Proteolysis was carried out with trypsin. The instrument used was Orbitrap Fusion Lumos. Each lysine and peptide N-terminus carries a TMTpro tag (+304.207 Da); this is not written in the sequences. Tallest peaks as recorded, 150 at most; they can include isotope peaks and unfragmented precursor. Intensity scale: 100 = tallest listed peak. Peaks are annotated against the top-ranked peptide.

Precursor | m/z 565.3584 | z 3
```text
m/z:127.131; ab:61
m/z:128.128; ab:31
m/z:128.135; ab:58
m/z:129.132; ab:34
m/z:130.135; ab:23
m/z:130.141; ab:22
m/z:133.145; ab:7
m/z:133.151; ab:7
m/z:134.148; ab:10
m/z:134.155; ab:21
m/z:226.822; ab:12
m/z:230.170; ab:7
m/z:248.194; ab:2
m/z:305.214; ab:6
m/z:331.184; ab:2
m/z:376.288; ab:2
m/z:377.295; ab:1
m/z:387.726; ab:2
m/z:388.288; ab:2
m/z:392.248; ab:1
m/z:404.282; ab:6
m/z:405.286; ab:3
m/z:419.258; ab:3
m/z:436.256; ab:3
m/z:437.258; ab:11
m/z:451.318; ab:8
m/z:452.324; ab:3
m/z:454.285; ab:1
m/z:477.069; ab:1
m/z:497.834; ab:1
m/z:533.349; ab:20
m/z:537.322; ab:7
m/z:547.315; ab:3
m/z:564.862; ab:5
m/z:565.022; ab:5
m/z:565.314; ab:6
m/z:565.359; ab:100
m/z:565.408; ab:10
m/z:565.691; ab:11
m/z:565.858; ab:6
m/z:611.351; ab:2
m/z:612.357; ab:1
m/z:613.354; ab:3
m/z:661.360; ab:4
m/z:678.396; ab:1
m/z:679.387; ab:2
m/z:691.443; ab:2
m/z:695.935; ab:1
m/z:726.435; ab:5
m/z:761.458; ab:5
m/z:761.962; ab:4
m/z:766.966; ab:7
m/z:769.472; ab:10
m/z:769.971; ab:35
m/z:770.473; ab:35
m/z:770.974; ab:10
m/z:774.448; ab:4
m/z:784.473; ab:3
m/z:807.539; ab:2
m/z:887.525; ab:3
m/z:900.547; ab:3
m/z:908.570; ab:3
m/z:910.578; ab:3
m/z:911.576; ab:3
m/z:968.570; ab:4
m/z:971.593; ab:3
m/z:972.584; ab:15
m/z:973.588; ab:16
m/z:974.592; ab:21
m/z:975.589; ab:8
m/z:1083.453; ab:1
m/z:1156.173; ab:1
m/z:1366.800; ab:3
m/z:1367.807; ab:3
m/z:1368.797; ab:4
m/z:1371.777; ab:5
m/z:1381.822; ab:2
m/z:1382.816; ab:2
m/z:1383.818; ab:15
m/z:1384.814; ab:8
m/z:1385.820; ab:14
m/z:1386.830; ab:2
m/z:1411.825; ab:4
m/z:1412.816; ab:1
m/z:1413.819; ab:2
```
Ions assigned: 127.131 (tag reporter); 128.128 (tag reporter); 128.135 (tag reporter); 129.132 (tag reporter); 130.135 (tag reporter); 130.141 (tag reporter); 133.145 (tag reporter); 133.151 (tag reporter); 134.148 (tag reporter); 134.155 (tag reporter); 305.214 (cleaved tag); 419.258 (b1); 547.315 (b2); 565.359 (precursor 3+); 565.691 (precursor 3+ isotope); 661.360 (b3); 691.443 (y3-NH3); 774.448 (b4); 807.539 (y4); 887.525 (b5)
What it could be:
  NQNLLVTKR	highly likely
PTMs: only the fixed ones; Formula: C62[13C]14H134N18[15N]4O20; Share of listed intensity explained: 51%; Bonds covered: 5 of 8